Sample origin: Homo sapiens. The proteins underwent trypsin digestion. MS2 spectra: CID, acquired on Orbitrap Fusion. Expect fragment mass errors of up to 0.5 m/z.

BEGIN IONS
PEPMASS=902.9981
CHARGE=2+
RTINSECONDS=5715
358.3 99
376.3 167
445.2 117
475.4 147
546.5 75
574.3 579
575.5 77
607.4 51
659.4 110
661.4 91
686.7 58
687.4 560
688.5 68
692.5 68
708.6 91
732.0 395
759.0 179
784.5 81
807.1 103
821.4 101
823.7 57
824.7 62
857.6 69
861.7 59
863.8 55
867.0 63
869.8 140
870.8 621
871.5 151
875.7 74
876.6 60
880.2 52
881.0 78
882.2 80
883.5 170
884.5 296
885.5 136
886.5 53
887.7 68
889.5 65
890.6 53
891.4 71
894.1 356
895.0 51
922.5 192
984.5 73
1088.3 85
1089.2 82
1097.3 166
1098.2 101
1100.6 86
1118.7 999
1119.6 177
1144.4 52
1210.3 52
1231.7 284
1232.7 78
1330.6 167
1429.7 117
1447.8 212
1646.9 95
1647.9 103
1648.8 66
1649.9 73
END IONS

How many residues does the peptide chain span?
It contains 12 residues.

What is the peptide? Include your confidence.
[TMT6plex]-QSELPVTC[Carbamidomethyl]GEVK[TMT6plex] 0.99

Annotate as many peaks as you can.
  358.3 b1
  376.3 y1
  445.2 b2
  475.4 y2
  574.3 b3
  575.5 b3 M+1
  607.4 y9-H2O^2
  659.4 a4
  661.4 y4
  687.4 b4
  688.5 b4 M+1
  784.5 b5
  821.4 y5
  883.5 b6
  894.1 parent-H2O^2
  922.5 y6
  984.5 b7
  1100.6 y8-H2O
  1118.7 y8
  1119.6 y8 M+1
  1231.7 y9
  1232.7 y9 M+1
  1330.6 b10
  1429.7 b11
  1447.8 y11

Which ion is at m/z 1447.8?
The peak at m/z 1447.8 is y11: the last 11 residues (SELPVTCGEVK), charge 1+.

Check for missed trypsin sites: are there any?
None.

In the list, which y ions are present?
y1, y2, y4, y5, y6, y8, y9 and y11.